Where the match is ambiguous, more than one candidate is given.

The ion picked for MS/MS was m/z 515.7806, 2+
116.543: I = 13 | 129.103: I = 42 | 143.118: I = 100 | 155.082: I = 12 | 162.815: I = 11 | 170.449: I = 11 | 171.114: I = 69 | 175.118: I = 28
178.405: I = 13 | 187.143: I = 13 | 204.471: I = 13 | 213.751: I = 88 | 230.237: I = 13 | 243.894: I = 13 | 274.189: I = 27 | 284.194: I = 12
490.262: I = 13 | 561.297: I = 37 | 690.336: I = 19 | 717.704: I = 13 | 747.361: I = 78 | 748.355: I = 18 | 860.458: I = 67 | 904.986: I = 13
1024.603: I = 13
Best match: AVLGEASEVR (secure)
Modifications: none | Monoisotopic mass: 1029.5455 Da | Precursor mass error: +1.1 ppm | Bond coverage: 7 of 9 | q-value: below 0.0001 | From protein: Mycocerosic acid synthase-like polyketide synthase (pks5, O53901) | Protein positions: 961-970 | Observed mass: 1029.547 Da
Assigned peaks:
143.118 → a2
171.114 → b2
175.118 → y1
274.189 → y2
284.194 → b3
490.262 → y4
561.297 → y5
690.336 → y6
747.361 → y7
860.458 → y8

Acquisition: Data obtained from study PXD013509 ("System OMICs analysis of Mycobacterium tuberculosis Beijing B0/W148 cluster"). The sample was taken from Mycobacterium tuberculosis. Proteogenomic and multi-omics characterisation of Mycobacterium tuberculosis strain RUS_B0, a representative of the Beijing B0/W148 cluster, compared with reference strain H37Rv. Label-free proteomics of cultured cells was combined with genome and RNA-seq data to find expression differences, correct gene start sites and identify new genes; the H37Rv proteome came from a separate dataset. Experimental condition: material: cells; medium: Middlebrook 7H9 with OADC; extract: whole-cell lysate, in-gel trypsin digest. Proteolytic enzyme: trypsin. The measurements were made on Q Exactive.